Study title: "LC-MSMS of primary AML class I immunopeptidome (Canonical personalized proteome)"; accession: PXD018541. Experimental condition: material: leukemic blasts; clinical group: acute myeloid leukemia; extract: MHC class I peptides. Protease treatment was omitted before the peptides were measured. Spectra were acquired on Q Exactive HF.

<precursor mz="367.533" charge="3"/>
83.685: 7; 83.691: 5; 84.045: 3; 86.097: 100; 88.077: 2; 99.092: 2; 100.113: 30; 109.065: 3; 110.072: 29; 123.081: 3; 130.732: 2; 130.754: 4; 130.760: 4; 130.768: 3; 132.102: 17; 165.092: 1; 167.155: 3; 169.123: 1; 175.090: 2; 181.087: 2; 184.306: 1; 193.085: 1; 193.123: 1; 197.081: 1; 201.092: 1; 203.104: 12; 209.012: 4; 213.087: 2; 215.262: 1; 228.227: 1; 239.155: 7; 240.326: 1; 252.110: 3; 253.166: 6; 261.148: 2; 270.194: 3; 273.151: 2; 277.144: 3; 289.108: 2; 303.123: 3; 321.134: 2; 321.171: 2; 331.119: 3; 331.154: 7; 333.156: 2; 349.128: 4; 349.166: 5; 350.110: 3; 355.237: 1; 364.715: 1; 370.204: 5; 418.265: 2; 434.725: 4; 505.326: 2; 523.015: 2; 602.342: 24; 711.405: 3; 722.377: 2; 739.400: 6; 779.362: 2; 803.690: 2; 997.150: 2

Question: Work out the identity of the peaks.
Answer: 132.102 y1 +L | 270.194 b2 +IR | 602.342 b5 +FAN | 739.400 b6 +H | 370.204 b6²⁺ | 434.725 b7²⁺ +E | 253.166 b2-NH3 | 722.377 b6-NH3 | 711.405 a6 | 252.110 internal NH | 333.156 internal FAN | 84.045 imm(E-H2O) | 86.097 imm(L/I) | 110.072 imm(H)

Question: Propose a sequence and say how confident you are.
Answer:
1. IRFANHETL (0.99)

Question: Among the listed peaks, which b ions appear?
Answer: b2, b5, b6 and b7.